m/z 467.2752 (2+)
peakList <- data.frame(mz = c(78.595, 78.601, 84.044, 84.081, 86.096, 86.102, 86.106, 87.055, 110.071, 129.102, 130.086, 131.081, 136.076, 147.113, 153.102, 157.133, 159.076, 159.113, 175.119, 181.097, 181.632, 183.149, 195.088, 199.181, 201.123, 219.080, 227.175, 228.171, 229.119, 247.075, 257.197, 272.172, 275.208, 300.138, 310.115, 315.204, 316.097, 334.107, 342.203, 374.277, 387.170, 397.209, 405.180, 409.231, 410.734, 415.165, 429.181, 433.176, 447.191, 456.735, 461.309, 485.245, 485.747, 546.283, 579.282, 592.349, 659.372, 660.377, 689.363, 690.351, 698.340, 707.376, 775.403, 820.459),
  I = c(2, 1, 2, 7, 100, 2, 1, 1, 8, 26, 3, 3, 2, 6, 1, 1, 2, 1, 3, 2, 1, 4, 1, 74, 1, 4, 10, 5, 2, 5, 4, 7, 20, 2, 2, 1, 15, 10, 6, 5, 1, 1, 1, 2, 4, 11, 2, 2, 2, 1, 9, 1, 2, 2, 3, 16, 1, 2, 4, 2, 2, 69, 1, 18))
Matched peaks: 147.11: y1 +K, 275.21: y2 +K, 374.28: y3 +V, 461.31: y4 +S, 592.35: y5 +M, 707.38: y6 +D, 820.46: y7 +I, 410.73: y7++, 227.18: b2 +LI, 342.20: b3 +D, 129.10: y1-H2O, 130.09: y1-NH3, 257.20: y2-H2O, 689.36: y6-H2O, 690.35: y6-NH3, 199.18: a2, 201.12: ID-CO internal, 219.08: MS internal, 228.17: VK internal, 229.12: ID internal, 247.08: DM internal, 315.20: SVK internal, 316.10: DMS-H2O internal, 334.11: DMS internal, 433.18: DMSV internal, 447.19: IDMS internal, 84.08: imm. K-NH3, 86.10: imm. L/I
Leading candidate: LIDMSVKK - near certain, 99%
Monoisotopic mass: 932.5365 Da
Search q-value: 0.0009
Protein: ATP synthase subunit delta, chloroplastic (ATPD, Q9SSS9)
Residues: 209-216
Protein's organism: Arabidopsis thaliana

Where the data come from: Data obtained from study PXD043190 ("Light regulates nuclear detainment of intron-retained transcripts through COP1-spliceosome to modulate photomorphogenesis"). Source species: Arabidopsis thaliana. Sample conditions: genotype: DCS1 overexpression (YFP tag); treatment: immunoprecipitation bait DCS1 (YFP tag). The protease here was trypsin. Run on Orbitrap Fusion, fragmented with HCD.